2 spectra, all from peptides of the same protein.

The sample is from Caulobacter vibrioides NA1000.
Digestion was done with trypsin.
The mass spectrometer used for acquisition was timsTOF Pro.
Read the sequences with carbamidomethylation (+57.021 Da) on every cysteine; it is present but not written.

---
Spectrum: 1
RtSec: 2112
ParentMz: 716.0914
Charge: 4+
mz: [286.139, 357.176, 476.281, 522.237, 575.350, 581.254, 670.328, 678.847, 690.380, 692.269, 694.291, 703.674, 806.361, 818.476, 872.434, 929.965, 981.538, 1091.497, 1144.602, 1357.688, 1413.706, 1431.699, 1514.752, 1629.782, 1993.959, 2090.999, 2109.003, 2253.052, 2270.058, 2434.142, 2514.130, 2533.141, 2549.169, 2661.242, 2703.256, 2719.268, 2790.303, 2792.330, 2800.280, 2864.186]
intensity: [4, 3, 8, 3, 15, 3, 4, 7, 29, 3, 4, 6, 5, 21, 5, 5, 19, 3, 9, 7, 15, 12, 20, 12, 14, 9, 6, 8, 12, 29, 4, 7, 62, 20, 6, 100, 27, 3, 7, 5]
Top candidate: AAGLDYYNHNLDTGPDYYKDVVTTR
Match probability: 0.99
Other possibilities: none
Ions assigned: {"GLD internal": 286.139, "AGLD internal": 357.176, "y4": 476.281, "y5": 575.350, "y11-NH3²⁺": 670.328, "y11²⁺": 678.847, "y6": 690.380, "y7": 818.476, "y8": 981.538, "y9": 1144.602, "y12": 1413.706, "y13": 1514.752, "y14": 1629.782, "y17": 1993.959, "y18-NH3": 2090.999, "y19-H2O": 2253.052, "y20": 2434.142, "y21": 2549.169, "y23": 2719.268, "y24": 2790.303}

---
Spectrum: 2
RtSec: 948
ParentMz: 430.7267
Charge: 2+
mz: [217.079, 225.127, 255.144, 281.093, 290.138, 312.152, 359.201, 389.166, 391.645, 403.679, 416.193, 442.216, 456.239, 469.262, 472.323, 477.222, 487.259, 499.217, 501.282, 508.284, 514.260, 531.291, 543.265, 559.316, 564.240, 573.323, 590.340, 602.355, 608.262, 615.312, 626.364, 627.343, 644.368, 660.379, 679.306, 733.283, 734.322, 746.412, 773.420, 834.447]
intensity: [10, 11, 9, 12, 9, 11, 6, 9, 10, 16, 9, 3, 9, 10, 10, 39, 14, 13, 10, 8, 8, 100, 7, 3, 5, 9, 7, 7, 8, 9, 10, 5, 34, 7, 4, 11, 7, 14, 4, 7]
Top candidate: SEITASPR
Match probability: 0.99
Other possibilities: none
Ions assigned: {"b2": 217.079, "y2-NH3": 255.144, "b3-H2O": 312.152, "y3": 359.201, "y5-NH3": 514.260, "y5": 531.291, "y6-H2O": 626.364, "y6-NH3": 627.343, "y6": 644.368, "y7": 773.420}

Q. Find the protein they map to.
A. Biotin synthase (bioB, B8H640).

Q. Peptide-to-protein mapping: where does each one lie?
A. SEITASPR (2-9), AAGLDYYNHNLDTGPDYYKDVVTTR (149-173).

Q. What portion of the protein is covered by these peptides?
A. In residues: 33 of 341, or 10%.